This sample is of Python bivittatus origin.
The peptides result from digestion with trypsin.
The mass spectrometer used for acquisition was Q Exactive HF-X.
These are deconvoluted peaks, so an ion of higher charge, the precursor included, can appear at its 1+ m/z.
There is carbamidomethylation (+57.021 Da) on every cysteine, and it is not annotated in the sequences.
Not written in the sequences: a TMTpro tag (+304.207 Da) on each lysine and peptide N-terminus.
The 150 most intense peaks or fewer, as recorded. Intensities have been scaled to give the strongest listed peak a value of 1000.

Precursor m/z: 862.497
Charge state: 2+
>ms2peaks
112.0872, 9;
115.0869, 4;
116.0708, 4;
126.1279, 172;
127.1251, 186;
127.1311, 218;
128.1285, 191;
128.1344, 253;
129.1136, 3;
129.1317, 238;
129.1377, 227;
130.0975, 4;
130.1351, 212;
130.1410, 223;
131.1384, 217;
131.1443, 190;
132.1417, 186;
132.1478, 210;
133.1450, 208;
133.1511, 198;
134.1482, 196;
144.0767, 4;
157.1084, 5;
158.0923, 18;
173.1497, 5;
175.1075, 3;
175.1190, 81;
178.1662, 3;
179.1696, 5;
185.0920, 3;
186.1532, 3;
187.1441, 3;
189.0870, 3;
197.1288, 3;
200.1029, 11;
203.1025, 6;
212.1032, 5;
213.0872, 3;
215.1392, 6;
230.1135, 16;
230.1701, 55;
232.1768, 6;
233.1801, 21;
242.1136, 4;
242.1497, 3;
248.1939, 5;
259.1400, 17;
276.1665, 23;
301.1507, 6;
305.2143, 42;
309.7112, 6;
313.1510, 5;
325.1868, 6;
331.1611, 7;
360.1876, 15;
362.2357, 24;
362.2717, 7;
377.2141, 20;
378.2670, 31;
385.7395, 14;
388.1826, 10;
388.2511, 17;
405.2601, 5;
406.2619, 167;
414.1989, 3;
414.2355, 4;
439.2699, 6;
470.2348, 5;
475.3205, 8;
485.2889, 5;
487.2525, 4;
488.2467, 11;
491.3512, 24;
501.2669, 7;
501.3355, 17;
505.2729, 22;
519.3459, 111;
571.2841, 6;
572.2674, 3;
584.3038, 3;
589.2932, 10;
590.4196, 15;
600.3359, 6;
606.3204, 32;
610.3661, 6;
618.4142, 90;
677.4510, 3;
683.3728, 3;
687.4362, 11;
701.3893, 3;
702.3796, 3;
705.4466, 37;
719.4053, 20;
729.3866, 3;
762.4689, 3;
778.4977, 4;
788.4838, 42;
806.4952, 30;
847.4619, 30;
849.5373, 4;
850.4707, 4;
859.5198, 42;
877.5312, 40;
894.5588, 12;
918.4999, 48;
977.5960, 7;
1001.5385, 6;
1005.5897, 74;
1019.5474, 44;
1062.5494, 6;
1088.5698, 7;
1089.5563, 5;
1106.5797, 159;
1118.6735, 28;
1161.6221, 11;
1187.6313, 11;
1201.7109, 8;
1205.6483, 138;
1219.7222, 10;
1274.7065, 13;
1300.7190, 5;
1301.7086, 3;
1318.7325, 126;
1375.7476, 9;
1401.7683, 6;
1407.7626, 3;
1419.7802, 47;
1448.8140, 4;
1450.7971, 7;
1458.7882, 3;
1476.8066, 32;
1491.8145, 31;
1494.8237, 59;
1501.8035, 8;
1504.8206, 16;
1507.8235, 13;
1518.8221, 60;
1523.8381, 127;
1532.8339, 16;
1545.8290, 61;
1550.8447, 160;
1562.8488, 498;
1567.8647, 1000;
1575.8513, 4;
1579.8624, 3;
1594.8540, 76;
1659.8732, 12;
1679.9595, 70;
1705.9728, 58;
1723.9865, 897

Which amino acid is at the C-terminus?
R, arginine.

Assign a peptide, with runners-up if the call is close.
TIVSTAQITQTTR
Reliability: 0.99

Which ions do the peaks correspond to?
- 112.0872: imm. R-NH3
- 126.1279: reporter ion
- 127.1251: reporter ion
- 127.1311: reporter ion
- 128.1285: reporter ion
- 128.1344: reporter ion
- 129.1136: imm. R
- 129.1317: reporter ion
- 129.1377: reporter ion
- 130.1351: reporter ion
- 130.1410: reporter ion
- 131.1384: reporter ion
- 131.1443: reporter ion
- 132.1417: reporter ion
- 132.1478: reporter ion
- 133.1450: reporter ion
- 133.1511: reporter ion
- 134.1482: reporter ion
- 157.1084: y1-H2O
- 158.0923: y1-NH3
- 175.1190: y1
- 259.1400: y2-NH3
- 276.1665: y2
- 301.1507: int TAQ
- 305.2143: tag ion
- 313.1510: int TQT-H2O
- 331.1611: int TQT
- 360.1876: y3-NH3
- 377.2141: y3
- 378.2670: a1
- 388.1826: int STAQ
- 406.2619: b1
- 414.2355: int TAQI
- 488.2467: y4-NH3
- 491.3512: a2
- 501.2669: y9-H2O²⁺
- 501.3355: b2-H2O
- 505.2729: y4
- 519.3459: b2
- 589.2932: y5-NH3
- 590.4196: a3
- 606.3204: y5
- 618.4142: b3
- 677.4510: a4
- 687.4362: b4-H2O
- 701.3893: y6-H2O
- 702.3796: y6-NH3
- 705.4466: b4
- 719.4053: y6
- 778.4977: a5
- 788.4838: b5-H2O
- 806.4952: b5
- 847.4619: y7
- 849.5373: a6
- 859.5198: b6-H2O
- 877.5312: b6
- 918.4999: y8
- 977.5960: a7
- 1001.5385: y9-H2O
- 1005.5897: b7
- 1019.5474: y9
- 1088.5698: y10-H2O
- 1089.5563: y10-NH3
- 1106.5797: y10
- 1118.6735: b8
- 1187.6313: y11-H2O
- 1201.7109: b9-H2O
- 1205.6483: y11
- 1219.7222: b9
- 1300.7190: y12-H2O
- 1318.7325: y12
- 1723.9865: parent

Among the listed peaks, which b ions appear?
b1, b2, b3, b4, b5, b6, b7, b8 and b9.

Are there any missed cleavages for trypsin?
No missed sites.

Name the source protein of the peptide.
Titin (TTN, A0A9F5I8Y1), residues 207 to 219.

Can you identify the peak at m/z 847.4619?
That's y7 at m/z 847.4619, in other words the last 7 residues (QITQTTR), charge 1+.